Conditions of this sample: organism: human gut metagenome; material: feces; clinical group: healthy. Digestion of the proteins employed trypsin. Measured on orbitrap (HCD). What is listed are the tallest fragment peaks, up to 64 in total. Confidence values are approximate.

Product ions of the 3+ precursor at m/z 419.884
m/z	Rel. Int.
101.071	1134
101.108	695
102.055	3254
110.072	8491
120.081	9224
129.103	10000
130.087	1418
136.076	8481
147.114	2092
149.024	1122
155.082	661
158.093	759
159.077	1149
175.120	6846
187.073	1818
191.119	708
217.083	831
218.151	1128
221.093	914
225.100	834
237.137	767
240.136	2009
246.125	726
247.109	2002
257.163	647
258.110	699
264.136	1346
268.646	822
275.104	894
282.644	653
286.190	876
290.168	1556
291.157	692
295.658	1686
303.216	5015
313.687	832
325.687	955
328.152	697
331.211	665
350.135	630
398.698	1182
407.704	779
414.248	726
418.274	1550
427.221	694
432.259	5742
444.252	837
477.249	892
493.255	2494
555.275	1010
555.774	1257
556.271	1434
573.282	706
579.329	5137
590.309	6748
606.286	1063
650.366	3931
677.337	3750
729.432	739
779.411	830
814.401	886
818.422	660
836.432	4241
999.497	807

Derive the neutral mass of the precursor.
Neutral mass: 1256.630 Da; formula: (m/z − 1.00728) × 3.

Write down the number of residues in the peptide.
A total of 11 residues.

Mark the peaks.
{"175.120": "y1", "493.255": "y4", "590.309": "y5", "295.658": "y5²⁺", "677.337": "y6", "814.401": "y7", "407.704": "y7²⁺", "444.252": "b4", "291.157": "b5²⁺", "158.093": "y1-NH3", "573.282": "y5-NH3", "398.698": "y7-H2O²⁺", "556.271": "y10-H2O²⁺", "328.152": "b3-NH3", "427.221": "b4-NH3", "282.644": "b5-NH3²⁺", "101.108": "a1", "110.072": "imm. H", "120.081": "imm. F"}

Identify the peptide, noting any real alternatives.
KTDVHSPGNFR - very high, 99%